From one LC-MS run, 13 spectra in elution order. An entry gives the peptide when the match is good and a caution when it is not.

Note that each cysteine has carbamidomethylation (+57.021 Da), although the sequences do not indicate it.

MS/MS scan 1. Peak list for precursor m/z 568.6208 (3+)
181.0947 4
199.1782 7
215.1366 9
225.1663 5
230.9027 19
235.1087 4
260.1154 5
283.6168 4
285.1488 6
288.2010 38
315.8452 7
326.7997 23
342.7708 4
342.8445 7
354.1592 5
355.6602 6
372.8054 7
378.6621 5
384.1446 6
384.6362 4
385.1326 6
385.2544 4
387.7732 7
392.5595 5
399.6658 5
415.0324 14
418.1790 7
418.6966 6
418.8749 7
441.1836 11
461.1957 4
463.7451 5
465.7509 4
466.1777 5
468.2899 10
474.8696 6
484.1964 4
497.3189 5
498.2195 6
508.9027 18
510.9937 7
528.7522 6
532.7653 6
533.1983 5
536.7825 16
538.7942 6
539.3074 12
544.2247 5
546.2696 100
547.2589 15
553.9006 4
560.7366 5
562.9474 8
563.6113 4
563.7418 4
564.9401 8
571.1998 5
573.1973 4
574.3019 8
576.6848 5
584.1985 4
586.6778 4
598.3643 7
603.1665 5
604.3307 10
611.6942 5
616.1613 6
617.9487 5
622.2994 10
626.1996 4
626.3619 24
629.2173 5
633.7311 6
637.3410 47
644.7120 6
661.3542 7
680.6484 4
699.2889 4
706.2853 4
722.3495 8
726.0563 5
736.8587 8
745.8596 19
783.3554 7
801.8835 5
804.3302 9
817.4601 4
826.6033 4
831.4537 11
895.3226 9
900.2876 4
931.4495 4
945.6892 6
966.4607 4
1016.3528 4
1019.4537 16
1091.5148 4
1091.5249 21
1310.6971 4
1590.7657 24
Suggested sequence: ITNNGLTESHPHDIR - fairly high, 85%
Assignments: 546.27 = y9^2, 637.34 = y5, 288.20 = y2, 1590.77 = y14, 1091.52 = y9, 215.14 = b2, 736.86 = y13-NH3^2, 562.95 = parent-NH3^3

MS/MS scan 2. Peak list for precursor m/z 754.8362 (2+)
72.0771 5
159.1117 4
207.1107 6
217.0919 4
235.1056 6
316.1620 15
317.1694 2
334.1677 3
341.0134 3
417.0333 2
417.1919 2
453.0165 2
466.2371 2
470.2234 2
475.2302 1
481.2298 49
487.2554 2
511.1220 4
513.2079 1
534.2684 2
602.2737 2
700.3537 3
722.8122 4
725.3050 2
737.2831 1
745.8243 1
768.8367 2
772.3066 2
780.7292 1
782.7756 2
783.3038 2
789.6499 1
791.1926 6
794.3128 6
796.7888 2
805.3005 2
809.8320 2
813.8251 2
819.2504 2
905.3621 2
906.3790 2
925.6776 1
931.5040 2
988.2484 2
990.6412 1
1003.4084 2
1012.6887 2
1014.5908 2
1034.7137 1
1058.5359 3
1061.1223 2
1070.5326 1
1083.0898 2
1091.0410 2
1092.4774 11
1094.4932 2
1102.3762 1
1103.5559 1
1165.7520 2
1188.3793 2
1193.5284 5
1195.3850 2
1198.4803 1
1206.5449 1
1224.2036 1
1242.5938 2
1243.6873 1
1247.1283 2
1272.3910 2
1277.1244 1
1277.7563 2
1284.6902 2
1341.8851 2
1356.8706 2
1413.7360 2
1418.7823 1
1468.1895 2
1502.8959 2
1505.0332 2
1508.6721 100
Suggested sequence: TDVTGQICENTDR - fairly high, 90%
Assignments: 1508.67 = parent, 1092.48 = y9, 794.31 = y6, 1193.53 = y10, 417.19 = b4, 602.27 = b6, 745.82 = parent-H2O^2

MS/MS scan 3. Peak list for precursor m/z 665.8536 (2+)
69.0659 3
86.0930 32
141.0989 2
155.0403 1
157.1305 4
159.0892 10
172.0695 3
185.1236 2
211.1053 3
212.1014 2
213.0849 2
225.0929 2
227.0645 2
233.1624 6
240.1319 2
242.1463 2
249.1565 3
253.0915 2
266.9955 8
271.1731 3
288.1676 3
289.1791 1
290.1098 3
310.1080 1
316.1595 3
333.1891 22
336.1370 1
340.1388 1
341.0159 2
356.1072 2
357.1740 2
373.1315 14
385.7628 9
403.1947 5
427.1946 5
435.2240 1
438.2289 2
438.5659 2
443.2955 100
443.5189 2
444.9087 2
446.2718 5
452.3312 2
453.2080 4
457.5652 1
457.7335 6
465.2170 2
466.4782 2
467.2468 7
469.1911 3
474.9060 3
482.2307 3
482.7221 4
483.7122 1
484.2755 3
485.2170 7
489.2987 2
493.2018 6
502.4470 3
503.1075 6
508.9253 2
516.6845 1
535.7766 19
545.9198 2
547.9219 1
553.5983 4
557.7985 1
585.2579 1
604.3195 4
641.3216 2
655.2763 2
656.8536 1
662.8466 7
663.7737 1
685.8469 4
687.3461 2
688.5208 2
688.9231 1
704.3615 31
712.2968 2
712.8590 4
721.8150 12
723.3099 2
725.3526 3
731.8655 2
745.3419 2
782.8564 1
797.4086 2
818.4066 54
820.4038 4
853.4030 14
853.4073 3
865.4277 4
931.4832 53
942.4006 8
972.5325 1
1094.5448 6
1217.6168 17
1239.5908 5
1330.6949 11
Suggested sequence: IFSEIDHSIAAK - fairly high, 90%
Assignments: 535.78 = y10^2, 1217.62 = y11, 1330.69 = parent, 233.16 = a2, 465.22 = b8^2, 489.30 = y5, 687.35 = b6-H2O, 656.85 = parent-H2O^2

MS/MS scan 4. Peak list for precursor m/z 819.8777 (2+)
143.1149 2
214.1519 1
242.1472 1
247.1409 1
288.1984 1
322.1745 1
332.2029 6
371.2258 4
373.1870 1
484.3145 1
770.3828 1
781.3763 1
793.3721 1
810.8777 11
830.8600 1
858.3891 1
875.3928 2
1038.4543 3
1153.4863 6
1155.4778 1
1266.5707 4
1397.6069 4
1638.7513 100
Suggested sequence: QLMLDYDEQEQAR - fairly high, 90%
Assignments: 1638.75 = parent, 810.88 = parent-H2O^2, 1153.49 = y9, 1266.57 = y10, 1397.61 = y11, 1038.45 = y8, 875.39 = y7, 242.15 = b2, 373.19 = b3, 214.15 = a2

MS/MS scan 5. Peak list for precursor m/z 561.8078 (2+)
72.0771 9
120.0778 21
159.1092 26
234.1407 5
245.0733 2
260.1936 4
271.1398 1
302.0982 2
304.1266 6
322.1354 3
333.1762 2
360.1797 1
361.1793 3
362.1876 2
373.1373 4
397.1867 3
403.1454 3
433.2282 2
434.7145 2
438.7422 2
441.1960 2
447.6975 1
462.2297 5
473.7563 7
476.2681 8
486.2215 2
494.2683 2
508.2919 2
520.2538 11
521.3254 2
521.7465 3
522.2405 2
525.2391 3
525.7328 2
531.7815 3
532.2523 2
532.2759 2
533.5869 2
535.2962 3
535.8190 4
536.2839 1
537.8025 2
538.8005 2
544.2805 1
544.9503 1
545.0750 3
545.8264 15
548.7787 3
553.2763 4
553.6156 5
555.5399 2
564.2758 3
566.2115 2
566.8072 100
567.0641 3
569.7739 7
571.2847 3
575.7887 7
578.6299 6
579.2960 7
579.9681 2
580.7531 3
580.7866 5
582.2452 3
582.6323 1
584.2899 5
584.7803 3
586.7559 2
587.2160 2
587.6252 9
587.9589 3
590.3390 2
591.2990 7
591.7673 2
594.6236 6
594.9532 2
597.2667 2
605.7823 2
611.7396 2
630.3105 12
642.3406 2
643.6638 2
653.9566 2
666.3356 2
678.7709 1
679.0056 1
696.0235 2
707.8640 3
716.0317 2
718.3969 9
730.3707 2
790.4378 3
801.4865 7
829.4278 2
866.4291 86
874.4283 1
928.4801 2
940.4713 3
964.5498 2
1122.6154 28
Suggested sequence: ASYLILTGER - fairly high, 90%
Assignments: 1122.62 = parent, 801.49 = y7, 304.13 = b3-H2O, 462.23 = y4, 322.14 = b3, 361.18 = y3, 964.55 = y8

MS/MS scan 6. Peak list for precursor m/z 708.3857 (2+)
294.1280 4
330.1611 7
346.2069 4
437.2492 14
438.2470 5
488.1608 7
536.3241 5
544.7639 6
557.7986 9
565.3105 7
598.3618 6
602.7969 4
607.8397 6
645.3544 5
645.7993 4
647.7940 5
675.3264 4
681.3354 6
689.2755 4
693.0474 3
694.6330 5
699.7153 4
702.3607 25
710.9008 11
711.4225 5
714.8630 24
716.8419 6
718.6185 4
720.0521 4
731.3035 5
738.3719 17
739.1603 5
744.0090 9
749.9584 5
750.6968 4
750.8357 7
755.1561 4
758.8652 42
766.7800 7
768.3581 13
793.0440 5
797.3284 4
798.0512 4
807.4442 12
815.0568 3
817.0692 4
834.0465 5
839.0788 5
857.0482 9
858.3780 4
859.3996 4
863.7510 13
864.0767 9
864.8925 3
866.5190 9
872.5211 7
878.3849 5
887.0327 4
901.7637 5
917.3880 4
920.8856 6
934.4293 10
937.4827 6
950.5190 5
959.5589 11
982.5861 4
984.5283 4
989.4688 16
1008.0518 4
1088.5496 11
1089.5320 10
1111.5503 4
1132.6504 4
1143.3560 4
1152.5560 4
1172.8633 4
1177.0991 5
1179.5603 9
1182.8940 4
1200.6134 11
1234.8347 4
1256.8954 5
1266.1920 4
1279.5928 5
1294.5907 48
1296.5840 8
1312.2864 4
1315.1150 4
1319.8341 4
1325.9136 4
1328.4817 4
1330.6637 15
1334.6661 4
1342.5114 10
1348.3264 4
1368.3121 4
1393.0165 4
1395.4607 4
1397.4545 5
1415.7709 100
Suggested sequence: EIDVSGSVIGIAQK - low, 60%
Assignments: 1415.77 = parent, 959.56 = y10, 330.16 = a3, 872.52 = y9, 346.21 = y3

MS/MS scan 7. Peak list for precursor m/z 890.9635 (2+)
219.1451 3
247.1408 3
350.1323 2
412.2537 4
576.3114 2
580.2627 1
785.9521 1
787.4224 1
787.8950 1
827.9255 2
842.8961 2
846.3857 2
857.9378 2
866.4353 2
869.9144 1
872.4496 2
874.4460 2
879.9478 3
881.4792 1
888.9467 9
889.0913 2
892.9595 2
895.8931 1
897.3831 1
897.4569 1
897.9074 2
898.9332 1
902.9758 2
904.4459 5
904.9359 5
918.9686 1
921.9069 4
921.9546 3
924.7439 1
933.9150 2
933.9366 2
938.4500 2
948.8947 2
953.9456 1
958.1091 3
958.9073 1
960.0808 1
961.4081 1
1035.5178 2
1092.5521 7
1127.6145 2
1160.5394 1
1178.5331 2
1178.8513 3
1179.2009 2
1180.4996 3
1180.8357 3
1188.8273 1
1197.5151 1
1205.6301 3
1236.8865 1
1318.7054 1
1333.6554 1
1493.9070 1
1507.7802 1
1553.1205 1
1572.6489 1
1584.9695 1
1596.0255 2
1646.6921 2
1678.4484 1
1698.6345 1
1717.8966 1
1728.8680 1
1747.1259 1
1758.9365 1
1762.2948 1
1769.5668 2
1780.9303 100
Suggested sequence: YDAIIIGGGPGGYSTAIR - fairly high, 90%
Assignments: 1780.93 = parent, 1092.55 = y12, 904.45 = y9-NH3, 1205.63 = y13, 576.31 = b5, 1035.52 = y11, 350.13 = b3, 1318.71 = y14

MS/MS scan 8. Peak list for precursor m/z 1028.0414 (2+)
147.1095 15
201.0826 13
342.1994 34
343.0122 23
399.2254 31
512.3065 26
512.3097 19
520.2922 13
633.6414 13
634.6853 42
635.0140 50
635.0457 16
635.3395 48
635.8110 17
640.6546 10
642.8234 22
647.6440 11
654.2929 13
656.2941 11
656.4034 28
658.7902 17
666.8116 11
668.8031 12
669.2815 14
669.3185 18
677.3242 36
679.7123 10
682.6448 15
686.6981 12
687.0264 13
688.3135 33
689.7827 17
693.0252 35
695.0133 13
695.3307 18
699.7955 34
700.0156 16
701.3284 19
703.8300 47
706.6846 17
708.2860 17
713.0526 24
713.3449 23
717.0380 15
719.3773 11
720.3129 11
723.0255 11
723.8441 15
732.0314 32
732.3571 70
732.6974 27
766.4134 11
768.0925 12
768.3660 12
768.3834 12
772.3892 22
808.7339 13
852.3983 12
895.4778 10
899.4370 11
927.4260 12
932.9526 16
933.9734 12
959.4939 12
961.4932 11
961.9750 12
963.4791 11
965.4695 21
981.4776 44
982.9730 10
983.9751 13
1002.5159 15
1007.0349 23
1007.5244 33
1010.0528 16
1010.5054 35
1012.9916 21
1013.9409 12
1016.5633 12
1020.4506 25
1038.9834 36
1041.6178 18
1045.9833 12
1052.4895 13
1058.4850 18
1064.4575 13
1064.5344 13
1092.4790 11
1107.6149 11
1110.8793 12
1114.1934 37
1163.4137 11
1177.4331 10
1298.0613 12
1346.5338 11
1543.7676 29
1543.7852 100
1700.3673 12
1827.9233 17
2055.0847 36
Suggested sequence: IVDAIPVNENDEIIIMTR - low, 60%
Assignments: 1543.79 = y13, 2055.08 = parent, 399.23 = b4, 512.31 = b5, 772.39 = y13^2, 520.29 = y4

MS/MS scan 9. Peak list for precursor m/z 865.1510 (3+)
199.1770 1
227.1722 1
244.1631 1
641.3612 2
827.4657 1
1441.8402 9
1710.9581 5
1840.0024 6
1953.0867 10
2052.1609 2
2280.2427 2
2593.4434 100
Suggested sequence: ILSGGNVIEGPGNFVRPTIVTDLPK - fairly high, 90%
Assignments: 2593.44 = parent, 1953.09 = y18, 1840.00 = y17, 1710.96 = y16, 2052.16 = y19, 2280.24 = y22, 641.36 = b7, 199.18 = a2, 827.47 = y15^2, 227.17 = b2, 244.16 = y2

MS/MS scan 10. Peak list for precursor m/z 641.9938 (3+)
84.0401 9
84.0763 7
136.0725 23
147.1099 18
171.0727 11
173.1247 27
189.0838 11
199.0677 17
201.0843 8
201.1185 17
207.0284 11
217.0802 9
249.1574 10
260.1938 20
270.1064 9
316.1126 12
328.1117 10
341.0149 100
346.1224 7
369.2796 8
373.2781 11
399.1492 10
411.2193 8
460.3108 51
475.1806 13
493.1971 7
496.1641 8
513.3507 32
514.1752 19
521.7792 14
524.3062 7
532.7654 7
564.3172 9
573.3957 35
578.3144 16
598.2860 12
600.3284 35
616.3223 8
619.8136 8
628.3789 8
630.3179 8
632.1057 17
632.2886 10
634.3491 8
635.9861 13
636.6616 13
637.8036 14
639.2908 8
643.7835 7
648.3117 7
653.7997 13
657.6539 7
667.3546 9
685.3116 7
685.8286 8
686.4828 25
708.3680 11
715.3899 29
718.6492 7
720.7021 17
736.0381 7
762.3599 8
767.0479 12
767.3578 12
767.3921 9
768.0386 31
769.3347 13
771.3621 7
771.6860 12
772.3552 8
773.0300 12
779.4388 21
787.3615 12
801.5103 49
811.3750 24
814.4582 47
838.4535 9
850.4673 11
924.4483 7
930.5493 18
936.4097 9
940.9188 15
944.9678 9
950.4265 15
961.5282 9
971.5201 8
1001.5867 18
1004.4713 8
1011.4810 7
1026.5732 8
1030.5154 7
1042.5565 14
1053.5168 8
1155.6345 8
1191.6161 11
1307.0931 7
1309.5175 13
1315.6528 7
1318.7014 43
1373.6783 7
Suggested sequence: ESEFIYLADDIDPLRK - high, 99%
Assignments: 1318.70 = y11, 513.35 = y4, 147.11 = y1, 199.07 = b2-H2O, 578.31 = y10^2, 1042.56 = y9, 521.78 = y9^2, 635.99 = parent-H2O^3, 475.18 = b4-H2O, 769.33 = b6, 189.08 = a2, 328.11 = b3-H2O, 217.08 = b2, 971.52 = y8, 628.38 = y5, 1155.63 = y10, 493.20 = b4, 346.12 = b3

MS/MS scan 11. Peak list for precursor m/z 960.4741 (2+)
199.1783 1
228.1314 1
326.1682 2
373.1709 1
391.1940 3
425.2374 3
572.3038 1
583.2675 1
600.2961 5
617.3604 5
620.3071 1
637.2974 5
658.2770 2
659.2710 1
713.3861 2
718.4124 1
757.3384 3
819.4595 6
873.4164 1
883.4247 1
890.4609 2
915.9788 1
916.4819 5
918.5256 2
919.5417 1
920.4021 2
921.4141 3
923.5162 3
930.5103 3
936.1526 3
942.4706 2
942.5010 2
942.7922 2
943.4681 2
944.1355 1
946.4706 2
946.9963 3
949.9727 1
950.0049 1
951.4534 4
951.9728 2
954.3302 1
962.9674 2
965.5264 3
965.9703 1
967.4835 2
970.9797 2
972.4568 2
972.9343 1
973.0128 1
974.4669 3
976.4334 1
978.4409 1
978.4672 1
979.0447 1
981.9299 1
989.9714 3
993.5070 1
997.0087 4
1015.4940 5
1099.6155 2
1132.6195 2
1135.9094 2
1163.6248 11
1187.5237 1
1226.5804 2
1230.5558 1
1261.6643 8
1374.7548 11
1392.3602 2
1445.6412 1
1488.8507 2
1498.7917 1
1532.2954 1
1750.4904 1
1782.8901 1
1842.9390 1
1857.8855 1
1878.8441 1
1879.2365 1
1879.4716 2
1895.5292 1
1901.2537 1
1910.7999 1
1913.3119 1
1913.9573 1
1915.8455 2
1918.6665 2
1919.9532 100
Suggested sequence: DLNADEVYAPVIDMLNK - fairly high, 90%
Assignments: 1919.95 = parent, 1163.62 = y10, 757.34 = b7, 951.97 = parent-NH3^2, 920.40 = b8, 658.28 = b6, 620.31 = y5

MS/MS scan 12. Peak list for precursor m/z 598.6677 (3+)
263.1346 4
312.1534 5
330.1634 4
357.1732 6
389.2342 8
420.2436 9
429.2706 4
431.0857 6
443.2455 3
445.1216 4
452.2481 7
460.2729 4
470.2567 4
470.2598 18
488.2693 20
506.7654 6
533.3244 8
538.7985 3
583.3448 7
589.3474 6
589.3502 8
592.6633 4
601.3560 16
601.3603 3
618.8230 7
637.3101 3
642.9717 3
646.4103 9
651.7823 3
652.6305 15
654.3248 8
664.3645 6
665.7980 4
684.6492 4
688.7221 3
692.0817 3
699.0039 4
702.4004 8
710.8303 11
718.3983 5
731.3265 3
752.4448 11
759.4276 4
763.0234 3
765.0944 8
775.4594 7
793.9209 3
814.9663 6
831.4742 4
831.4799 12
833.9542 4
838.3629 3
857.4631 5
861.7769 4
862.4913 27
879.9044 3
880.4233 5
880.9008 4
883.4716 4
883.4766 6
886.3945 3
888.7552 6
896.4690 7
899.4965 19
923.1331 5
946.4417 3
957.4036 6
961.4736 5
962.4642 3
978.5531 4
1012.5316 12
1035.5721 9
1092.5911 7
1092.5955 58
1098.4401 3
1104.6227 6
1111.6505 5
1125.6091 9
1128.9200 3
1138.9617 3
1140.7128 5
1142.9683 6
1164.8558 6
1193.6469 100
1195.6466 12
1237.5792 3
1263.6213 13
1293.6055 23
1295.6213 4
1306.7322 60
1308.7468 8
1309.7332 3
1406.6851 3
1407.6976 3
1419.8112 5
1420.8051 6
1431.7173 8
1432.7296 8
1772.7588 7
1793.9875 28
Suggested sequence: TATTLITGGFIESIIEK - high, 99%
Assignments: 1193.65 = y11, 1306.73 = y12, 1092.60 = y10, 1793.99 = parent, 488.27 = b5, 470.26 = b5-H2O, 601.36 = b6, 831.48 = y7, 1035.57 = y9, 389.23 = y3, 702.40 = b7, 589.35 = y5, 583.34 = b6-H2O, 357.17 = b4-H2O, 1420.81 = y13 iso1, 1419.81 = y13, 718.40 = y6, 312.15 = int IES-H2O, 429.27 = int TTLI, 759.43 = b8, 592.66 = parent-H2O^3, 978.55 = y8, 330.16 = int IES

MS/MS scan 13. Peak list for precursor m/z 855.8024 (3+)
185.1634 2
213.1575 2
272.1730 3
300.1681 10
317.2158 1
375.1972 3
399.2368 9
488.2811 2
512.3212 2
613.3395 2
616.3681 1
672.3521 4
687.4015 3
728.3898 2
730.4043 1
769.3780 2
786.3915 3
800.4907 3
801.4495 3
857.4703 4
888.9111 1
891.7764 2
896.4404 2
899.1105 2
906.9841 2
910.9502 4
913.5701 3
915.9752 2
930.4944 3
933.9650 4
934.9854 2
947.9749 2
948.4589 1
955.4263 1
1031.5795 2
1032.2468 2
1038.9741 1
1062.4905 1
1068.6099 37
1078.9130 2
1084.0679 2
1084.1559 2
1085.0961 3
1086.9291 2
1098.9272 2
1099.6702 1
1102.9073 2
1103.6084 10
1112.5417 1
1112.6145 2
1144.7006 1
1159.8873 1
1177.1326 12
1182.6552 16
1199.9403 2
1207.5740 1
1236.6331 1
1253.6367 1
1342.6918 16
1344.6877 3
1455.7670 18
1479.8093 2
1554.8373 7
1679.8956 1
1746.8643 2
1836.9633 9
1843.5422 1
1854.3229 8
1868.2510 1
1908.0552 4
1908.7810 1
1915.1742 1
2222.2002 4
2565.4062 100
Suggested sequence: IVMGGTVPGHTTDTVSVLLAEAVGIK - fairly high, 90%
Assignments: 2565.41 = parent, 1177.13 = y24^2, 300.17 = y6-NH3^2, 1908.06 = y19, 2222.20 = y23, 800.49 = y8, 913.57 = y9, 687.40 = y7, 185.16 = a2, 213.16 = b2, 317.22 = y3, 1099.67 = y11, 616.37 = y6

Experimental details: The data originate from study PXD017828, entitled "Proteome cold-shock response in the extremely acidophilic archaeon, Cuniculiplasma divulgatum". Biological source: Cuniculiplasma divulgatum. The study asks how the acidophilic archaeon Cuniculiplasma divulgatum responds to a short cold shock. Triplicate exponential cultures grown at 37 °C were split; one half was placed at 0 °C for 3 h while the other half stayed at 37 °C, and intracellular proteomes were compared by label-free quantification. Experimental condition: strain: S5 (JCM 30642T); material: cells; medium: modified DSMZ medium 88. Protease: trypsin.